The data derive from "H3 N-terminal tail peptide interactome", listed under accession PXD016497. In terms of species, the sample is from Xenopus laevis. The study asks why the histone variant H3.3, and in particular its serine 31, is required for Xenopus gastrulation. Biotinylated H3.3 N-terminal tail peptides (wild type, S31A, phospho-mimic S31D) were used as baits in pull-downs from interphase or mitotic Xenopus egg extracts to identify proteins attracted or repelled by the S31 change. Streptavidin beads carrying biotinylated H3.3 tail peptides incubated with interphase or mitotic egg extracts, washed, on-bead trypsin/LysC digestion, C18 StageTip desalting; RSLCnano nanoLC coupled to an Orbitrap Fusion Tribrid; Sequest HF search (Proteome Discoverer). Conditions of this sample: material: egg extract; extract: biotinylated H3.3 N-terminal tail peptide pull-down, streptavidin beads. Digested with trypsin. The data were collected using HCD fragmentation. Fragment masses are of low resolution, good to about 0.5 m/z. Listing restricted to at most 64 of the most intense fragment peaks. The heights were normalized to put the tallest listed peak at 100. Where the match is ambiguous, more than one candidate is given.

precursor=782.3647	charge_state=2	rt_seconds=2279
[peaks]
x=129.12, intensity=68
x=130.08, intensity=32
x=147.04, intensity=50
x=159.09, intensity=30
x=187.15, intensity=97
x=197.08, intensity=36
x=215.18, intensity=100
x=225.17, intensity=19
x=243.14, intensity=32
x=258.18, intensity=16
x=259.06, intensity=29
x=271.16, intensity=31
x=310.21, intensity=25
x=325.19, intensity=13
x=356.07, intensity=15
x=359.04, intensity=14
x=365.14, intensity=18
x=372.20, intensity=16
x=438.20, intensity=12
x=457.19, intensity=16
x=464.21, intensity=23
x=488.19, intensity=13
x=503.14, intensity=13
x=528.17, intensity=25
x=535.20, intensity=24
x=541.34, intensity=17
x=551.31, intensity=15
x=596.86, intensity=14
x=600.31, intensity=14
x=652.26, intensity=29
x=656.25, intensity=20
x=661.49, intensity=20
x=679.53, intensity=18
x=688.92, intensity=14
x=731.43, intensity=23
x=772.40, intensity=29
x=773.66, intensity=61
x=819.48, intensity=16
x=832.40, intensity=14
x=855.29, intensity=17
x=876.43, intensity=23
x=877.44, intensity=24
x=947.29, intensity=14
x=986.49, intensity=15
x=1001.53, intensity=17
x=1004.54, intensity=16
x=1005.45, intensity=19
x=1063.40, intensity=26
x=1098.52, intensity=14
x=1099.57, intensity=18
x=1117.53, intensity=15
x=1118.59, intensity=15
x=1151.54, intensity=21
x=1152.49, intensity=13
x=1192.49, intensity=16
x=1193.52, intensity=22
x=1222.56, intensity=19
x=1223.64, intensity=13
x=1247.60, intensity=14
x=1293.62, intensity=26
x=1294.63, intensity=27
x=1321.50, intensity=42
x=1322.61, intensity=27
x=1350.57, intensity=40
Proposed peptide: EIEEDEYKAFYK [99%]
Mods: none
Chemical formula: C72H102N14O25
Calculated monoisotopic mass: 1562.7141 Da
Mass error: +0.5 ppm
Explained intensity: 36%
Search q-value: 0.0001
Observed mass: 1562.715 Da
Stretches of unproven order: E1-I2, D5-E6
Fragment matches:
a2	215.18
y1-H2O	129.12
prec-H2O^2+	773.66
y1	147.04
y10	1321.50
b2	243.14
y10 13C	1322.61
y8	1063.40
y4	528.17
y2	310.21
y5	656.25
y10^2+	661.49
y6	819.48
y3	457.19
b3	372.20
y9	1192.49
y9^2+	596.86